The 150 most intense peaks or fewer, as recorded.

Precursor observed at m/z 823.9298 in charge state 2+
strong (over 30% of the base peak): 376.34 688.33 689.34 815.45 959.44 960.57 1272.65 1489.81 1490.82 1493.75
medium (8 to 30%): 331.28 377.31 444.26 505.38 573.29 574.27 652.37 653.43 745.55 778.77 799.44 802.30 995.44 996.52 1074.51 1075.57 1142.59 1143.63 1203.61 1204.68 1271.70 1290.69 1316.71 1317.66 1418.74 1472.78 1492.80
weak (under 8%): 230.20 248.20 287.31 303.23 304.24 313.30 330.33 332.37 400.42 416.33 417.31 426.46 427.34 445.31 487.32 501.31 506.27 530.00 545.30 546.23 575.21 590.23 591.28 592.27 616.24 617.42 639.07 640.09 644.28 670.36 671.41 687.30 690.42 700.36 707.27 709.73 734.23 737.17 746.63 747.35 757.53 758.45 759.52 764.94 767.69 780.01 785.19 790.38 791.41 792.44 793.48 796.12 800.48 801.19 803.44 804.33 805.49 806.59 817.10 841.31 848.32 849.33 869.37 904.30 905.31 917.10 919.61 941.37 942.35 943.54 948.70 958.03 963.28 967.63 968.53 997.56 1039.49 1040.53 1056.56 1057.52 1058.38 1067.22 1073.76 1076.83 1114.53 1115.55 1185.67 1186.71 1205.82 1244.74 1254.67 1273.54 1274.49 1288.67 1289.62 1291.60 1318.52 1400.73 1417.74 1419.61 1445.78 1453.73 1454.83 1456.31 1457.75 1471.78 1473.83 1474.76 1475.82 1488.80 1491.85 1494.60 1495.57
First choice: [+229.1629]-TIEDC[+57.0215]FFEK[+229.1629], probability 99%
PTMs: a TMT 6/10/11-plex tag on the N-terminus, carbamidomethylation on C5 and a TMT 6/10/11-plex tag on K9
Elemental formula: C69[13C]8H117N13[15N]2O22S
Theoretical neutral mass: 1645.8427 Da
Mass error: +1.4 ppm
Bonds covered: 8 of 8
Source protein: V-type proton ATPase subunit (PAPYR_3653, A0ABQ8UM46)
Residues: 330-338
Measured neutral mass: 1645.845 Da
Order taken from the database: none
Assignments:
- 303.23: a1
- 331.28: b1
- 376.34: y1
- 377.31: y1 iso1
- 400.42: y4^2
- 416.33: a2
- 444.26: b2
- 445.31: b2 iso1
- 487.32: y2-18
- 505.38: y2
- 506.27: y2 iso1
- 545.30: a3
- 573.29: b3
- 574.27: b3 iso1
- 652.37: y3
- 670.36: b4-18
- 688.33: b4
- 689.34: b4 iso1
- 799.44: y4
- 800.48: y4 iso1
- 848.32: b5
- 959.44: y5
- 995.44: b6
- 1056.56: y6-18
- 1057.52: y6-17
- 1058.38: y6-17 iso1
- 1074.51: y6
- 1142.59: b7
- 1203.61: y7
- 1271.70: b8
- 1316.71: y8

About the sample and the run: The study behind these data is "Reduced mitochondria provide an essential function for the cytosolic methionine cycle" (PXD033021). The sample comes from Paratrimastix pyriformis. The peptides result from digestion with trypsin. Peptides were fragmented with CID and the spectra were recorded on Orbitrap Fusion. Fragment m/z values are accurate only to about 0.5.